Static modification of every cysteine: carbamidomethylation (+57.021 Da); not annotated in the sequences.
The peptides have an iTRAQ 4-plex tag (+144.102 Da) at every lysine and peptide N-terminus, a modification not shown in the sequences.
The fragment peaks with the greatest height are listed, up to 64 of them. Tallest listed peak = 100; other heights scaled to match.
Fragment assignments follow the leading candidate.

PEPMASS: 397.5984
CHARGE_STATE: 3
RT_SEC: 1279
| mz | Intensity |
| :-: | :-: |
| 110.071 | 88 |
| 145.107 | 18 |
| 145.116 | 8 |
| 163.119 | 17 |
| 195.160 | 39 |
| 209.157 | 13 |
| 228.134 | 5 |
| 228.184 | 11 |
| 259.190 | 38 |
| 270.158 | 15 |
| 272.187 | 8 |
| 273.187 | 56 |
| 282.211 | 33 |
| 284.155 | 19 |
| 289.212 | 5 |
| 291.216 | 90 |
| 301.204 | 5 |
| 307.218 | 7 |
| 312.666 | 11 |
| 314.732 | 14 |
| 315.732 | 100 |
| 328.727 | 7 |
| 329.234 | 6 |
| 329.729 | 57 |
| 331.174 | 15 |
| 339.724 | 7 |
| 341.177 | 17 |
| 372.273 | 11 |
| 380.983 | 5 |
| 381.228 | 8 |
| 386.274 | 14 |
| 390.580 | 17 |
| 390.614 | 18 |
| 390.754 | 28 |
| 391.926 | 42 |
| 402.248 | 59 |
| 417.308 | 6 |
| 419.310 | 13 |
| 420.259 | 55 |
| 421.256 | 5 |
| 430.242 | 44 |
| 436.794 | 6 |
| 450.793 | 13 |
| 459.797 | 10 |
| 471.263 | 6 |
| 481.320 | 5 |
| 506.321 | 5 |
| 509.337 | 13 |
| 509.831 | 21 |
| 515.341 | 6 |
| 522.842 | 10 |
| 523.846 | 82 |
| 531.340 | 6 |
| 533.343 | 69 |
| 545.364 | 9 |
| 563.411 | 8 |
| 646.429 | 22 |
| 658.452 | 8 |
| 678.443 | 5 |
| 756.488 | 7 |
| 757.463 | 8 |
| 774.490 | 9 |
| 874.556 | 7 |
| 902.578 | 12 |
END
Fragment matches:
  291.22 y1
  533.34 y3
  402.25 y2-H2O
  329.73 b4 2+
  273.19 b3 2+
  420.26 y2
  391.93 precursor-NH3 3+
  646.43 y4
  386.27 b5 2+
  209.16 b1 2+
  450.79 b6 2+
  774.49 y6
  545.36 b3
  757.46 y6-NH3
  658.45 b4
  417.31 b1
Putative peptide: KAGLLEK [good, 95%]
Formula: C46[13C]9H99N12[15N]3O13
Precursor error: -2.2 ppm
Share of listed intensity explained: 38%
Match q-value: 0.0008
Species: Homo sapiens
Residues whose order the peaks leave open: A2-G3

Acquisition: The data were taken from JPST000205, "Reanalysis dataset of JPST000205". Sample organism: Homo sapiens. Experimental condition: strain: HCT116; material: cells; health: colorectal cancer; itraq mix: metastatic clone (116, 117) vs non-metastatic parent clone (114, 115). Digestion was done with trypsin. Acquisition was done on LTQ Orbitrap Velos.